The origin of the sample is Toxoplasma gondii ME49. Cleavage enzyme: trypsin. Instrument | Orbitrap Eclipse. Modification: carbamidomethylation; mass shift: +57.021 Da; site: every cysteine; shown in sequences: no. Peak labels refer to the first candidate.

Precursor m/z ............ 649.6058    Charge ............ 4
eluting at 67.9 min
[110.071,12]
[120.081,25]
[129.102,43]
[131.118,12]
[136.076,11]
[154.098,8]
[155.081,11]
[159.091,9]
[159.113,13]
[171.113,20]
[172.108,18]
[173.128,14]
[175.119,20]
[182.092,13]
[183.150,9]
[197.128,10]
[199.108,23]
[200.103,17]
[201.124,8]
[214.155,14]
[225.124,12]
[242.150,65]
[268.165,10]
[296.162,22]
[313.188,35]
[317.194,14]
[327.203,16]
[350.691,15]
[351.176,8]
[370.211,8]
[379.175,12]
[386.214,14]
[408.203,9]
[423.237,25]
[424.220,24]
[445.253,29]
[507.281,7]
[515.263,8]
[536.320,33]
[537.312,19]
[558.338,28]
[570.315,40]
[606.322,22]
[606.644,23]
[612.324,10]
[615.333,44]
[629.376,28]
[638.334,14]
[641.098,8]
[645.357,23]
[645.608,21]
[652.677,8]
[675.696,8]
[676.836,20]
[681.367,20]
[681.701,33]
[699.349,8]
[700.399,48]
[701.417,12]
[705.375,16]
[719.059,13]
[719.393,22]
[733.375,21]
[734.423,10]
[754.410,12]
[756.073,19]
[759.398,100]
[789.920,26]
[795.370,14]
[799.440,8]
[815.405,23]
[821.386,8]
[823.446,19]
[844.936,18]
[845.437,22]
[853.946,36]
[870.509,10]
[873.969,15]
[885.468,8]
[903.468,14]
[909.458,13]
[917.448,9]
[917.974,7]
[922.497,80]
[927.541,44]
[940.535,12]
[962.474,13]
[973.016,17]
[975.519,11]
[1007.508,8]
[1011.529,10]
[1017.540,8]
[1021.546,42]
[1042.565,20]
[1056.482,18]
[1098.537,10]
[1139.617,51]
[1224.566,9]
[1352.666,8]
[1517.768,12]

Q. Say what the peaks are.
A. 175.119: y(1) +R; 317.194: y(3) +AA; 445.253: y(4) +Q; 558.338: y(5) +L; 629.376: y(6) +A; 870.509: y(9) +GLA; 927.541: y(10) +G; 1042.565: y(11) +D; 1139.617: y(12) +P; 570.315: y(12)++; 1517.768: y(16); 759.398: y(16)++; 823.446: y(17)++ +K; 873.969: y(18)++ +T; 922.497: y(19)++ +P; 615.333: y(19)+++; 973.016: y(20)++ +T; 1021.546: y(21)++ +P; 681.367: y(21)+++; 719.059: y(22)+++ +L; 799.440: y(24)+++ +LQ; 200.103: b(2) +QA; 313.188: b(3) +L; 182.092: b(2)-H2O; 296.162: b(3)-NH3; 423.237: b(4)-H2O; 424.220: b(4)-NH3; 536.320: b(5)-H2O; 537.312: b(5)-NH3; 734.423: b(7)-H2O; 975.519: b(20)-NH3++; 172.108: a(2); 645.357: parent-NH3++++; 155.081: internal PG; 171.113: internal GL; 199.108: internal PT; 214.155: internal LQ-CO; 242.150: internal LQ; 327.203: internal PTK; 370.211: internal KPGS; 379.175: internal PGSH; 110.071: imm(H); 645.608: parent-NH3++++ isotope; 681.701: y(21)+++ isotope; 719.393: y(22)+++ isotope

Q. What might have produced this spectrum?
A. {"QALQLPTPTKPGSHPDGGLAALQAAR": 0.99}

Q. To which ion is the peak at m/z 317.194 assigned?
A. You are looking at y(3) at m/z 317.194, which corresponds to the last 3 residues (AAR), charge 1+.

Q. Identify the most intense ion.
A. Peak m/z 759.398 -> y(16)++: the last 16 residues (PGSHPDGGLAALQAAR), charge 2+.